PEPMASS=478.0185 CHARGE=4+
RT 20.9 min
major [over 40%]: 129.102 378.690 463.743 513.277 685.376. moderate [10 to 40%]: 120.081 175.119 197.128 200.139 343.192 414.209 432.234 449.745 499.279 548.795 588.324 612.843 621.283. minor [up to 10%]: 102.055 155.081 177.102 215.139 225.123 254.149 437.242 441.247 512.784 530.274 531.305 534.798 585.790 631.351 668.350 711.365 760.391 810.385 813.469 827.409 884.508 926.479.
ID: RRAEAGDAVVAKPGVWAR
Match confidence: very high, 99%
Close rivals: nothing close
Theoretical neutral mass: 1908.0442 Da
Explained intensity: 69%
Backbone bonds with an ion: 10 of 17
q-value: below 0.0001
Observed mass: 1908.045 Da
Interpreted peaks:
102.055  imm. E
155.081  internal PG
175.119  y1
200.139  internal AK
254.149  internal PGV
343.192  y6²⁺
378.690  b7²⁺
414.209  b8²⁺
432.234  y3
441.247  b13³⁺
463.743  b9²⁺
513.277  b10²⁺
531.305  y4
548.795  b11²⁺
588.324  y5
612.843  b12²⁺
668.350  y6-NH3
685.376  y6
810.385  b8-NH3
813.469  y7
827.409  b8
884.508  y8
926.479  b9

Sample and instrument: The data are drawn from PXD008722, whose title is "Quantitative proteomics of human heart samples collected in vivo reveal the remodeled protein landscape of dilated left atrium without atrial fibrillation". Biological source: Homo sapiens. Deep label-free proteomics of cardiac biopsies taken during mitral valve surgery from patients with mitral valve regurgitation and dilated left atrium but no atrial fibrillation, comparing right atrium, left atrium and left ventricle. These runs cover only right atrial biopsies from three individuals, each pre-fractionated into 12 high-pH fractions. Experimental condition: material: right atrium biopsy; clinical group: mitral valve regurgitation; fraction: 6. Protease: trypsin. Instrument: Q Exactive; fragmentation: HCD.